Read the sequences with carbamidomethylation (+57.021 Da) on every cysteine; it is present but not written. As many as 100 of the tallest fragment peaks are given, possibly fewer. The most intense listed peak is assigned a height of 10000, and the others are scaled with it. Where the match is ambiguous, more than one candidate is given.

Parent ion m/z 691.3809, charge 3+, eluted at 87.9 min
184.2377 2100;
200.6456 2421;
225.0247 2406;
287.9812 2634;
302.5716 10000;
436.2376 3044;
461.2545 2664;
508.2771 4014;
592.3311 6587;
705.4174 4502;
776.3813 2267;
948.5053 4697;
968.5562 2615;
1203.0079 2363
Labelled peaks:
- y4, 436.2376
- y6 +GV, 592.3311
- y7 +L, 705.4174
- y9 +NE, 948.5053
- internal PPEAI, 508.2771
Match: GVPPEAILSFINELGVTTSK (60%); or another sequence or form (40%)
Observed mass: 2071.121 Da

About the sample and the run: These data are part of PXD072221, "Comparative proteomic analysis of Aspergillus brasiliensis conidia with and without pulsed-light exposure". This sample is of Aspergillus brasiliensis CBS 101740 origin. Protease used: trypsin. Source instrument: Q Exactive HF.